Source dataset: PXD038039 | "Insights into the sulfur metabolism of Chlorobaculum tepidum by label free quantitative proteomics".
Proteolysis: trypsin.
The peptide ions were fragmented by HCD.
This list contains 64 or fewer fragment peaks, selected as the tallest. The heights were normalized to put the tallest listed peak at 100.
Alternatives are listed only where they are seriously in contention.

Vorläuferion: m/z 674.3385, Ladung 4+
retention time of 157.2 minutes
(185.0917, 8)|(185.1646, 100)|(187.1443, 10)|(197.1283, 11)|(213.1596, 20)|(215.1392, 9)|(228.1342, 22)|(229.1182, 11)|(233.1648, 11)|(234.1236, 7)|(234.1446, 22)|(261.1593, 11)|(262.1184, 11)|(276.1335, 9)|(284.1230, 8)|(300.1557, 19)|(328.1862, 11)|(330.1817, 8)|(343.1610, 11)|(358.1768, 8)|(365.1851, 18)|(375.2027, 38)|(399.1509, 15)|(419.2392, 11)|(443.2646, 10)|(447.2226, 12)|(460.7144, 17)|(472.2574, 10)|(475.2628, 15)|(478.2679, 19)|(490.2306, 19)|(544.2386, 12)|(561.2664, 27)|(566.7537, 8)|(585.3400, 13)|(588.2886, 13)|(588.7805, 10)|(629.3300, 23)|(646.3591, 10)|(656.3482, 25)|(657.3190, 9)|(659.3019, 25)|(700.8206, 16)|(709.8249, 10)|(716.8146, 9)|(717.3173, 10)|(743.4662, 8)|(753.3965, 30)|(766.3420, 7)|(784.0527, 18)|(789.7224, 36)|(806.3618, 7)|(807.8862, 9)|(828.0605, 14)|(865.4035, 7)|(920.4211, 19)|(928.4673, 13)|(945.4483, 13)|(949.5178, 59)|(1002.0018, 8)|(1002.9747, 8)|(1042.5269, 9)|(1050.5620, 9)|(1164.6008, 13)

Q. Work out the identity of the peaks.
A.
234.1446,y2
365.1851,y3
478.2679,y4
753.3965,y6
949.5178,y8
475.2628,y8^2
1050.5620,y9
1164.6008,y10
928.4673,y15^2
1042.5269,y17^2
789.7224,y20^3
828.0605,y21^3
213.1596,b2
328.1862,b3
185.1646,a2
284.1230,internal-PGE
375.2027,internal-VFQ
399.1509,internal-DPGE
472.2574,internal-PVFQ
585.3400,internal-PVFQI

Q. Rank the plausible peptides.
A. VIDPGEDLHRDPWNTPVFQIMSK 0.99

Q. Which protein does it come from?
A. CBS domain protein (CT2044, Q8KAV7), residues 67 to 89.

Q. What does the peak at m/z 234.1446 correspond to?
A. m/z 234.1446 is labelled y2, which refers to the last 2 residues (SK), charge 1+.